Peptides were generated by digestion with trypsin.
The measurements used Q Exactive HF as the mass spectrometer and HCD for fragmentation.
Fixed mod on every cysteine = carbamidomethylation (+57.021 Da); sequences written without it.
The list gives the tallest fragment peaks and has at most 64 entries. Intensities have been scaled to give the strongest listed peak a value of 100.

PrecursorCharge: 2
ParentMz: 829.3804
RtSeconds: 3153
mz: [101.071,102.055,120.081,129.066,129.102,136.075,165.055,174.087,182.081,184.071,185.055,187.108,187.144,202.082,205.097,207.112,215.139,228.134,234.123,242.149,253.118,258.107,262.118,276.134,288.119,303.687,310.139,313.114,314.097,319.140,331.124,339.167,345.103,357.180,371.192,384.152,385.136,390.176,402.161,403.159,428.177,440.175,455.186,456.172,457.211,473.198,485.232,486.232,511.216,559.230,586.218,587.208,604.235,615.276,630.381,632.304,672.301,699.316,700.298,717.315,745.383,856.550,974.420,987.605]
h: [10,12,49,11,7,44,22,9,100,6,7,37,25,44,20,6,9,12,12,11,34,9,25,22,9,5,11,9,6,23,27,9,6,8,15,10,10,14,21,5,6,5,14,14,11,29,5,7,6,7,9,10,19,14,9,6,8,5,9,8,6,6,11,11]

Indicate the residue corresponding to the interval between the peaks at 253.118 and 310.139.
The separation is 57.021, consistent with glycine (G) at residue mass 57.021.

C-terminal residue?
The residue is tyrosine (Y).

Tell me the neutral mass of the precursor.
From (m/z − 1.00728) × 2 we get 1656.746 Da.

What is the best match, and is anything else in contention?
NSEAAMLQELNFGAY [99%]

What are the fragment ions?
101.071 is imm(Q) | 102.055 is imm(E) | 120.081 is imm(F) | 129.066 is int GA | 136.075 is imm(Y) | 174.087 is a2 | 182.081 is y1 | 184.071 is b2-H2O | 185.055 is b2-NH3 | 202.082 is b2 | 205.097 is int FG | 228.134 is int LN | 234.123 is int NF-CO | 242.149 is int LQ | 253.118 is y2 | 258.107 is int QE | 262.118 is int NF | 276.134 is int FGA | 288.119 is int SEA | 310.139 is y3 | 313.114 is b3-H2O | 314.097 is b3-NH3 | 319.140 is int NFG | 331.124 is b3 | 371.192 is int LQE | 384.152 is b4-H2O | 385.136 is b4-NH3 | 390.176 is int NFGA | 402.161 is b4 | 455.186 is b5-H2O | 456.172 is b5-NH3 | 457.211 is y4 | 473.198 is b5 | 485.232 is int QELN | 587.208 is b6-NH3 | 604.235 is b6 | 699.316 is b7-H2O | 700.298 is b7-NH3 | 717.315 is b7 | 974.420 is b9

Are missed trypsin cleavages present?
No, none.

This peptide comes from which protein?
Protein arginine N-methyltransferase 5 (PRMT5, O14744), residues 102 to 116.

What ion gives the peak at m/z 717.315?
Peak m/z 717.315 -> b7: the first 7 residues (NSEAAML), charge 1+.

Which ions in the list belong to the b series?
b2, b3, b4, b5, b6, b7 and b9.